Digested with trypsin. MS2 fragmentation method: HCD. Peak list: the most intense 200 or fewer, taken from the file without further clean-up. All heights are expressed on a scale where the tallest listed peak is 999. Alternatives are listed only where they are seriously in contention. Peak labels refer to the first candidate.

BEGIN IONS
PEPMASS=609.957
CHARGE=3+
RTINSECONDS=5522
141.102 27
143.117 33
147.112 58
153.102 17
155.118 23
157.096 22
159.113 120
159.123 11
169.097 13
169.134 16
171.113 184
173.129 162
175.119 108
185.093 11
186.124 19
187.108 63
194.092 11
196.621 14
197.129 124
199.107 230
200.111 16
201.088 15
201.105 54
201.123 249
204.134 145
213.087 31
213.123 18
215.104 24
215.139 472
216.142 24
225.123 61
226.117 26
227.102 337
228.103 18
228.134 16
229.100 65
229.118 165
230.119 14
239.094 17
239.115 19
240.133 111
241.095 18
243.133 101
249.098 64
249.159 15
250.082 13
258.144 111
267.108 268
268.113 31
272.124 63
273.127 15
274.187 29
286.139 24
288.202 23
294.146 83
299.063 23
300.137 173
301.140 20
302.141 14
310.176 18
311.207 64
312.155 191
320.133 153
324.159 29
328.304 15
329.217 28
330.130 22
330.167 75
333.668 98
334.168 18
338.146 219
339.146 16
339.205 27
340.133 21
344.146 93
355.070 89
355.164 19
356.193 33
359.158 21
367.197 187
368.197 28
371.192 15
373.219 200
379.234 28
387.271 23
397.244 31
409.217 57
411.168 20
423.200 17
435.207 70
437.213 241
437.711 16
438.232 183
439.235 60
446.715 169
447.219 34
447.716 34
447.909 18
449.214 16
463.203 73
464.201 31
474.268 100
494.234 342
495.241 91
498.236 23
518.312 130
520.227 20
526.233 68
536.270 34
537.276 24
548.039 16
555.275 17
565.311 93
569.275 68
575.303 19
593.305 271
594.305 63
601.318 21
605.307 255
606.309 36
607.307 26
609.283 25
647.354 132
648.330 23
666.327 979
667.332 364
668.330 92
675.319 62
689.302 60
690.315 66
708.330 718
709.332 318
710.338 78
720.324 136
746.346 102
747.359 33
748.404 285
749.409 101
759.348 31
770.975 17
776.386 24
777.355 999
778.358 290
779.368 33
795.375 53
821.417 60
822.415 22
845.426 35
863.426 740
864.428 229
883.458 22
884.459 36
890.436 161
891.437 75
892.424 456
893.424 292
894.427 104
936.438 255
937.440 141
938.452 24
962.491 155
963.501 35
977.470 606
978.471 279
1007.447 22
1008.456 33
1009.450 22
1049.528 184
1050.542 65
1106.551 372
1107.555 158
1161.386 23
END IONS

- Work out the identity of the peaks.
  147.112 is y1, 204.134 is y2, 367.197 is y3, 438.232 is y4, 569.275 is y5, 666.327 is y6, 333.668 is y6++, 795.375 is y7, 892.424 is y8, 446.715 is y8++, 1007.447 is y9, 267.108 is b2, 338.146 is b3, 437.213 is b4, 494.234 is b5, 593.305 is b6, 708.330 is b7, 821.417 is b8, 936.438 is b9, 186.124 is y2-H2O, 187.108 is y2-NH3, 777.355 is y7-H2O, 249.098 is b2-H2O, 320.133 is b3-H2O, 690.315 is b7-H2O, 239.115 is a2, 409.217 is a4, 565.311 is a6, 157.096 is int. VG, 185.093 is int. DP-CO, 199.107 is int. PE-CO, 201.088 is int. EA, 201.105 is int. PM-CO, 201.123 is int. DL-CO, 213.087 is int. DP, 215.104 is int. VD, 227.102 is int. PE, 228.134 is int. AVG, 229.100 is int. PM, 229.118 is int. DL, 272.124 is int. GVD, 300.137 is int. PMA, 344.146 is int. DLD, 371.192 is int. VGVD, 463.203 is int. PMAY, 526.233 is int. PEPMA, 200.111 is int. PE-CO isotope, 228.103 is int. PE isotope, 230.119 is int. DL isotope, 268.113 is b2 isotope, 273.127 is int. GVD isotope, 301.140 is int. PMA isotope, 334.168 is y6++ isotope, 339.146 is b3 isotope, 368.197 is y3 isotope, 439.235 is y4 isotope, 447.219 is y8++ isotope, 447.716 is y8++ 2nd isotope, 495.241 is b5 isotope, 594.305 is b6 isotope, 667.332 is y6 isotope, 668.330 is y6 2nd isotope, 709.332 is b7 isotope, 710.338 is b7 2nd isotope, 778.358 is y7-H2O isotope, 779.368 is y7-H2O 2nd isotope, 822.415 is b8 isotope, 893.424 is y8 isotope, 894.427 is y8 2nd isotope, 937.440 is b9 isotope

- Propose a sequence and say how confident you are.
  HEAVGVDLDPEPMAYGK (very high)
Probable co-eluting peptide: LGSVDTEMVIR [z=2] - 171.113 is b2, 175.119 is y1, 258.144 is b3, 288.202 is y2, 387.271 is y3, 518.312 is y4, 647.354 is y5, 748.404 is y6, 863.426 is y7, 962.491 is y8, 1049.528 is y9, 1106.551 is y10